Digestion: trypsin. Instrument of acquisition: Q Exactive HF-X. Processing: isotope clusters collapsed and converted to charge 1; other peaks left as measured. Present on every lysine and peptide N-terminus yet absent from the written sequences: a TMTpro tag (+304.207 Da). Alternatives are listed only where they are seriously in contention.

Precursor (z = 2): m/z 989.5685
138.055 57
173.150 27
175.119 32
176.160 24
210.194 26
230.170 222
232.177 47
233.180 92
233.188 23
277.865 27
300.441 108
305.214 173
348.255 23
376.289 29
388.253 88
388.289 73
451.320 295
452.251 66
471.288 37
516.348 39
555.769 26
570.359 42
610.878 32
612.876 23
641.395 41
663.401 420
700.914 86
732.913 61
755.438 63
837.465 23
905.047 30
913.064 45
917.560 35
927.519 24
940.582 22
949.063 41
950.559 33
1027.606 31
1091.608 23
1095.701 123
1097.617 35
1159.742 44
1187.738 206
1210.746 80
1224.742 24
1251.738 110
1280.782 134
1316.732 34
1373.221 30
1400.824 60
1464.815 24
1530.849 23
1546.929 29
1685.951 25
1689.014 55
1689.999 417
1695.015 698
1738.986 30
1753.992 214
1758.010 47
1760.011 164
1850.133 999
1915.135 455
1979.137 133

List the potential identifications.
1) M[Oxidation]M[Oxidation]VANKPDK (secure)

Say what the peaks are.
m/z 663.401: y3
m/z 451.320: y1
m/z 305.214: whole tag
m/z 1280.782: y6
m/z 1095.701: y4
m/z 1251.738: b6-64
m/z 452.251: b1
m/z 755.438: y8-17^2

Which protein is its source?
Sorting nexin-2 (SNX2, O60749), residues 434 to 442.